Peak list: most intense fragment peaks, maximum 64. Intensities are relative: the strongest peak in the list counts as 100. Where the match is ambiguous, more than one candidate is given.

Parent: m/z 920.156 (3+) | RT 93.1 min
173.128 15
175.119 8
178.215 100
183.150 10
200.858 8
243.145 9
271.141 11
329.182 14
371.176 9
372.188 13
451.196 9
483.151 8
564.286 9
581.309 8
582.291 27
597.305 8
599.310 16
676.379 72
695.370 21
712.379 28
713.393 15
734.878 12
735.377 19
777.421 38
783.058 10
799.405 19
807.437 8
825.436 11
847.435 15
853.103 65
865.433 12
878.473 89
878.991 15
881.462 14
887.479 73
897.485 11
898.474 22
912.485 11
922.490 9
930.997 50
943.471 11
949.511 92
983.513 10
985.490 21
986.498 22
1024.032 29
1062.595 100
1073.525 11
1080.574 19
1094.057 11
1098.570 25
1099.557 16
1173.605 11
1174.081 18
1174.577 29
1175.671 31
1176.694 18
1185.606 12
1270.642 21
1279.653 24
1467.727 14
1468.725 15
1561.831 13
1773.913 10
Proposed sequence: GGGVTNLLWSPDGSK[GG]ILATTPSAVFR 99%
Mods: a diglycine remnant of ubiquitin on K15; Formula: C123H196N34O38; Matched intensity: 51%; Neutral mass: 2757.446 Da; Order not fixed by the main ion series: G1-V4, N6-L7, P11-K15, P21-F25
Peaks accounted for: 175.119 = y1, 243.145 = a4, 271.141 = b4, 329.182 = int. TNL, 372.188 = b5, 581.309 = b7-H2O, 582.291 = b7-NH3, 599.310 = b7, 676.379 = y6, 695.370 = b8-NH3, 777.421 = y7, 878.473 = y8, 881.462 = b9-NH3, 887.479 = y16++, 898.474 = b9, 922.490 = y17-NH3++, 930.997 = y17++, 949.511 = y9, 1024.032 = y18++, 1062.595 = y10, 1080.574 = y19++, 1175.671 = y11

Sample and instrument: The sample is from Homo sapiens. Recorded for this sample: strain: HEK293T; material: cells; genotype: mysterin RING finger and ATPase mutant (H4014N/K2426A/K2775A) overexpression; extract: K-ε-GG ubiquitin remnant peptide enrichment. The protease here was trypsin. The mass spectrometer used was Orbitrap Fusion Lumos, with HCD as the fragmentation method.